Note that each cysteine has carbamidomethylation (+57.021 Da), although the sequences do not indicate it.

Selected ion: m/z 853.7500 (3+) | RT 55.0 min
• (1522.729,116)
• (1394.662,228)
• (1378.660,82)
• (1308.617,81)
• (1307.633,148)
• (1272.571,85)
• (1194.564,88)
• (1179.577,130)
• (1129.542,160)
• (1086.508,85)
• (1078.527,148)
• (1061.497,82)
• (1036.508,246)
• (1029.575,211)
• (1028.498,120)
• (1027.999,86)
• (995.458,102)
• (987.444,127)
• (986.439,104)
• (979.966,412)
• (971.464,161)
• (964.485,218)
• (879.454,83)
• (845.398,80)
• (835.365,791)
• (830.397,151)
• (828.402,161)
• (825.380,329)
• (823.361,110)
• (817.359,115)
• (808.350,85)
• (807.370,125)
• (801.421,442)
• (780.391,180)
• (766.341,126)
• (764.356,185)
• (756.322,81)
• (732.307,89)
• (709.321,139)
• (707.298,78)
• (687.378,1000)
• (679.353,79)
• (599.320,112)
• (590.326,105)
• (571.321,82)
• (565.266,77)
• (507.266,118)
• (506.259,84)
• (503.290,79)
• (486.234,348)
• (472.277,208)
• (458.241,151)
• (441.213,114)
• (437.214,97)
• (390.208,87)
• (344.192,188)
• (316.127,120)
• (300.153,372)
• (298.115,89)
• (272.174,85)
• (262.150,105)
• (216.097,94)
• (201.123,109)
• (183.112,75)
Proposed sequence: GLEWIGEINHSGSTNYNPSLKSR
Probability: 0.60
Alternative assignments: anything else - 0.40
Peak identities:
• (1522.729,116) = ?
• (1394.662,228) = ?
• (1378.660,82) = ?
• (1308.617,81) = ?
• (1307.633,148) = ?
• (1272.571,85) = ?
• (1194.564,88) = ?
• (1179.577,130) = ?
• (1129.542,160) = ?
• (1086.508,85) = ?
• (1078.527,148) = ?
• (1061.497,82) = ?
• (1036.508,246) = ?
• (1029.575,211) = ?
• (1028.498,120) = y19-H2O 2+
• (1027.999,86) = ?
• (995.458,102) = ?
• (987.444,127) = ?
• (986.439,104) = ?
• (979.966,412) = ?
• (971.464,161) = ?
• (964.485,218) = ?
• (879.454,83) = ?
• (845.398,80) = ?
• (835.365,791) = ?
• (830.397,151) = ?
• (828.402,161) = ?
• (825.380,329) = ?
• (823.361,110) = ?
• (817.359,115) = ?
• (808.350,85) = ?
• (807.370,125) = ?
• (801.421,442) = ?
• (780.391,180) = ?
• (766.341,126) = ?
• (764.356,185) = ?
• (756.322,81) = ?
• (732.307,89) = ?
• (709.321,139) = ?
• (707.298,78) = ?
• (687.378,1000) = ?
• (679.353,79) = ?
• (599.320,112) = b5
• (590.326,105) = ?
• (571.321,82) = a5
• (565.266,77) = ?
• (507.266,118) = ?
• (506.259,84) = ?
• (503.290,79) = ?
• (486.234,348) = b4
• (472.277,208) = ?
• (458.241,151) = a4
• (441.213,114) = ?
• (437.214,97) = ?
• (390.208,87) = ?
• (344.192,188) = ?
• (316.127,120) = ?
• (300.153,372) = b3
• (298.115,89) = ?
• (272.174,85) = ?
• (262.150,105) = y2
• (216.097,94) = ?
• (201.123,109) = ?
• (183.112,75) = ?

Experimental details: The sample was taken from Homo sapiens. Sample details: material: serum antibodies; extract: desmoglein affinity column unbound fraction; method: LC-MS/MS, Q Exactive Plus. Protease: trypsin. Fragmentation was carried out by HCD.